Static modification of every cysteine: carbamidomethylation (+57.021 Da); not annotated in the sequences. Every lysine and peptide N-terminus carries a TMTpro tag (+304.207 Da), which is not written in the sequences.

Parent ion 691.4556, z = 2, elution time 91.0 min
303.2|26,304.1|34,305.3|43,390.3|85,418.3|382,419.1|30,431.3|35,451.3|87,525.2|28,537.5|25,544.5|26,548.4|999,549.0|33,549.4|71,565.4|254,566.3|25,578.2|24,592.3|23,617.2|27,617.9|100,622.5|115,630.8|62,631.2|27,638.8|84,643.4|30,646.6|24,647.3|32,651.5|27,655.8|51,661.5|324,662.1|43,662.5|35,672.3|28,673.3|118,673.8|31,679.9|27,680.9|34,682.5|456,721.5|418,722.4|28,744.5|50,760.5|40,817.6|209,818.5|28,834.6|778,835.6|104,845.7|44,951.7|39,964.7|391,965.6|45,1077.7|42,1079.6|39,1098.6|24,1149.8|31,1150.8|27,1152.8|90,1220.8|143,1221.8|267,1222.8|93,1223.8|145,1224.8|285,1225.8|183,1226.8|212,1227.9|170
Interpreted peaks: 548.4: y2+; 834.6: b5+; 682.5: p-H2O++; 721.5: b4+; 964.7: y6+; 418.3: b1+; 661.5: y3+; 565.4: b2+; 817.6: y5+; 622.5: b3+; 835.6: b5+ iso1; 451.3: y1+; 390.3: a1+; 965.6: y6+ iso1; 760.5: y4+; 419.1: b1+ iso1; 643.4: y3-H2O+; 818.5: y5+ iso1; 722.4: b4+ iso1; 537.5: a2+; 566.3: b2+ iso1
Suggested sequence: LFGVLPK
Certainty: almost certain
Modifications: only the fixed ones
Chemical formula: C55[13C]14H114N10[15N]4O14
Calculated monoisotopic mass: 1380.8990 Da
Precursor mass error: -1.7 ppm
Matched intensity: 62%
Protein: Transcriptional regulator, MarR family (KY5_4955, A0A291QEU4)
Location: 153-159
Protein's organism: Streptomyces formicae
Precursor neutral mass: 1380.897 Da
Residues whose order the peaks leave open: none

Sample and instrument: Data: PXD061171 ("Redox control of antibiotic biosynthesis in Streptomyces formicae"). The sample derives from Streptomyces formicae. Protease for the digest: trypsin. MS2 spectra: CID, acquired on Orbitrap Eclipse. Low-resolution MS/MS; allow 0.5 m/z on fragment masses.